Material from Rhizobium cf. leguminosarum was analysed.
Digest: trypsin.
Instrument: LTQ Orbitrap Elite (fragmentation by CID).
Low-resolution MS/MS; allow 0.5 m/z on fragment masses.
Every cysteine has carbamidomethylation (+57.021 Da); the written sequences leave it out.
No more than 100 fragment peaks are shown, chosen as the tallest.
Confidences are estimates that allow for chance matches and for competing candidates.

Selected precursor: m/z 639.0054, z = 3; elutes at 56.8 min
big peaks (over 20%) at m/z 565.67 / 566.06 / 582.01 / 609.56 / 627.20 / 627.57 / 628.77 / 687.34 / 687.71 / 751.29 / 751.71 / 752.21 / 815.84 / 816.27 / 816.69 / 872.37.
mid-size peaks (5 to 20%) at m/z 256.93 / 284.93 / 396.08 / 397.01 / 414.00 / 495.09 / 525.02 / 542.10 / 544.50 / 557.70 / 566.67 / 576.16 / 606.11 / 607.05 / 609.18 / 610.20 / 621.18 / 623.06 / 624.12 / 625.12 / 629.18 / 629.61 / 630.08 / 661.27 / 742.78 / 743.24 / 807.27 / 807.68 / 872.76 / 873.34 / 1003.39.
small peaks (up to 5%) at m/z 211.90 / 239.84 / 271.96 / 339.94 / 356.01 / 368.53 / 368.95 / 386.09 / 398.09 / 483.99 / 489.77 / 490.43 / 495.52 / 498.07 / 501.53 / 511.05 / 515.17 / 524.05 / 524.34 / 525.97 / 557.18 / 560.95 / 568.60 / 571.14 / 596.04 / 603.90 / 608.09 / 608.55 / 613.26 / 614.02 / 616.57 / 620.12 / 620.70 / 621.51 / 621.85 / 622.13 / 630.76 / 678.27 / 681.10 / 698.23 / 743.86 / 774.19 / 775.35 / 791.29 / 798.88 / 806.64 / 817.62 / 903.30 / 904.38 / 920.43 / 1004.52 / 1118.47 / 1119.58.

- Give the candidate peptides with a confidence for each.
  GNIEQVGSPLELYSRPR
Posterior probability: 0.99

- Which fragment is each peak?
  b4-H2O or y6++ 396.08, b4 414.00, y9++ 566.06, y15+++ 582.01, y10++ 609.56, y12++ 687.34, b7 698.23, y13++ 751.71, y14-H2O++ or y14-NH3++ 807.27, y14++ 816.27, y15++ 872.37

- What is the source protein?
  Sugar ABC transporter ATP-binding protein (A4U53_04615, A0A179BGX0, Rhizobium leguminosarum), residues 210 to 226; number of other genes with the same peptide: 16.

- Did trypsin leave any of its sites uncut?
  Zero.

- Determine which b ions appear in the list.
  b4 and b7.

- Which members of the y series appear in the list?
  y9, y10, y12, y13, y14 and y15.